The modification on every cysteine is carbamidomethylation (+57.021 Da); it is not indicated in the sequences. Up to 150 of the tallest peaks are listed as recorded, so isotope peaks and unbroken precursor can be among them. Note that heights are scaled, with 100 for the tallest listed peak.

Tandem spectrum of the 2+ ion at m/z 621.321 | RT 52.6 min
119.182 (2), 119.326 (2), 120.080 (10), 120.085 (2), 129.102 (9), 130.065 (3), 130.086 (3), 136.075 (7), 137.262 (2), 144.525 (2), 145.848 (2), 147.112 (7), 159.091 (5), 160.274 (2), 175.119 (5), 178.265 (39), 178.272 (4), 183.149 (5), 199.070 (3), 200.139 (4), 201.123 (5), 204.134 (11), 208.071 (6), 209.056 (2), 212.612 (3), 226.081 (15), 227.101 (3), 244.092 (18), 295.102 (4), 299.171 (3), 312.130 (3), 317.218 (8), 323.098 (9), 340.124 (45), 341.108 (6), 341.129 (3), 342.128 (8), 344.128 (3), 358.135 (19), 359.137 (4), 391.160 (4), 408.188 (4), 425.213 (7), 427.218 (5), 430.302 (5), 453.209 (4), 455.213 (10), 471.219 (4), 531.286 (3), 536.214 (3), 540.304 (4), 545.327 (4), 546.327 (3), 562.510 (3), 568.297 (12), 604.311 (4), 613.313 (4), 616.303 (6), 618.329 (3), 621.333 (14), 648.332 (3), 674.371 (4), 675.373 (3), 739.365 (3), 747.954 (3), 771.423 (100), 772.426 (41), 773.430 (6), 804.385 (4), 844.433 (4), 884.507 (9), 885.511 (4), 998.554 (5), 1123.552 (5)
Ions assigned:
y1 +K 147.112
y2 +G 204.134
y3 +L 317.218
y4 +I 430.302
y5 +D 545.327
y6 +E 674.371
y7 +P 771.423
y8 +L 884.507
y9 +N 998.554
b2 +EN 244.092
b3 +N 358.135
b4 +L 471.219
y1-H2O 129.102
y1-NH3 130.086
b2-H2O 226.081
b3-H2O 340.124
b3-NH3 341.108
b4-H2O 453.209
PE internal 227.101
PED internal 342.128
LPED internal 455.213
PEDIL internal 568.297
b3-H2O isotope 341.129
b3 isotope 359.137
y6 isotope 675.373
y7 isotope 772.426
y7 2nd isotope 773.430
y8 isotope 885.511
Peptide matches: {"ENNLPEDILGK": "very high, 99%"}
Mods: none
Molecular formula: C53H88N14O20
Share of listed intensity explained: 62%
Bonds covered: 9 of 10
Precursor neutral mass: 1240.627 Da

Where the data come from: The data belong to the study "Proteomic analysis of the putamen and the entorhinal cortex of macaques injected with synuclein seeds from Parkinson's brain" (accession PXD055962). Sample details: organism: Papio (baboon). Digested with trypsin. Precursors were fragmented using HCD; instrument: Orbitrap Fusion Lumos.